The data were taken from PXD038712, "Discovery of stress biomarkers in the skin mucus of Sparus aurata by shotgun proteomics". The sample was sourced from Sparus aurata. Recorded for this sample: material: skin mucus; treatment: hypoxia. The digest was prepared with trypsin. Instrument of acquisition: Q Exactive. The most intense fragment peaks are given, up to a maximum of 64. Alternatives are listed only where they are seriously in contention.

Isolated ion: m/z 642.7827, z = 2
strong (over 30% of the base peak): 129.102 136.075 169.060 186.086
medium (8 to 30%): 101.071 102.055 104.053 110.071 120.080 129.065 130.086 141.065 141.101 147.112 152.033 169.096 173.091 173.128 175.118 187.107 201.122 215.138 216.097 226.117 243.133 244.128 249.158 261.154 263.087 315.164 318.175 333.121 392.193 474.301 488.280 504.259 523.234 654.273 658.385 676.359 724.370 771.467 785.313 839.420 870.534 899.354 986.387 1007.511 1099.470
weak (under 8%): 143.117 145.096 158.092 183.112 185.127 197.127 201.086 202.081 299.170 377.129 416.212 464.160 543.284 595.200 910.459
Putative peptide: GQLSNMMMMNK [99%]
Chemical formula: C50H89N15O16S4
Calculated monoisotopic mass: 1283.5495 Da
Share of listed intensity explained: 48%
Bond coverage: 9 of 10
Source protein: IQ motif containing GTPase activating protein 1 (IQGAP1, A0A671W2W0)
Protein's organism: Sparus aurata
Neutral mass: 1283.551 Da
Order taken from the database: G1-Q2
Ions assigned:
ion	m/z
immonium Q	101.07
immonium M	104.05
y1-H2O	129.10
y1-NH3	130.09
y1	147.11
a2	158.09
b2-NH3	169.06
b2	186.09
y2-NH3	244.13
y2	261.15
b3	299.17
int LSN	315.16
int SNM	333.12
int NMM	377.13
y3	392.19
int SNMM	464.16
y4	523.23
y5	654.27
y6	785.31
y7	899.35
y8	986.39
y9	1099.47
Further peaks fit a co-eluting peptide: VTSQVLGLGINGK, charge 2, m/z 643.38; its peaks: b2 201.12, y3 318.18, b4 416.21, y5 488.28, y7 658.39, y8 771.47, y9 870.53